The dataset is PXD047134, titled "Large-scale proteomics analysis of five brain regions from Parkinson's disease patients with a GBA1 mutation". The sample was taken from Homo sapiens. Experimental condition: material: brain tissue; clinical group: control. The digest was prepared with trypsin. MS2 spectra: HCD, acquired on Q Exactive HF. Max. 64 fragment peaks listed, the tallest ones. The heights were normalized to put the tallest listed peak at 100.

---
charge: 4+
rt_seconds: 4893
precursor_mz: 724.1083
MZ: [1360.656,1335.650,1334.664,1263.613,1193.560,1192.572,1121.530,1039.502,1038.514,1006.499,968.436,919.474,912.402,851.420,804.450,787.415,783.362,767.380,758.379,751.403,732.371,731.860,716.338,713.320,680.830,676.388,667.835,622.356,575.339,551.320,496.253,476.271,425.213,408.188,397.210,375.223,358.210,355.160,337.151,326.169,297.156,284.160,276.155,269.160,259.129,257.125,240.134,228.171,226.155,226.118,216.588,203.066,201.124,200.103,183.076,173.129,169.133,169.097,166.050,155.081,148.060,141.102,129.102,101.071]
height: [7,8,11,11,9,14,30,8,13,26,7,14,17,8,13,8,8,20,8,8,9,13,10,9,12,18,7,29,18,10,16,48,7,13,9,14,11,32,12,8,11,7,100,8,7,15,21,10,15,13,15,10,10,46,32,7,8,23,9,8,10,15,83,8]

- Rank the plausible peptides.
  AQGPAASAEEPKPVEAPAAN(deam)SDQTVTVKE
Posterior probability: 99%

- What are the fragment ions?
  276.155: y2, 476.271: y4, 200.103: b2, 355.160: internal PAAN(deam), 183.076: b2-NH3, 1121.530: y10, 622.356: internal PKPVEA, 1006.499: y9, 169.097: internal PA, 240.134: internal PAA, 767.380: b16++, 575.339: y5, 676.388: y6, 912.402: b10, 496.253: b6, 257.125: b3, 226.155: internal PK, 141.102: internal PA-CO, 919.474: y8, 375.223: y3, 1192.572: y11, 408.188: b5-NH3, 731.860: b15++, 226.118: internal GPA, 804.450: y7, 680.830: y13++, 337.151: b4-NH3, 1263.613: y12, 297.156: internal GPAA, 228.171: internal VK, 148.060: y1, 203.066: internal N(deam)S, 201.124: internal TV, 551.320: internal PKPVE, 397.210: internal PVEA, 101.071: immonium Q, 155.081: internal GP, 783.362: b9, 851.420: b18++, 787.415: y7-NH3, 326.169: internal PVE, 758.379: b16-H2O++, 1360.656: y13, 259.129: y2-NH3, 425.213: b5, 173.129: internal TV-CO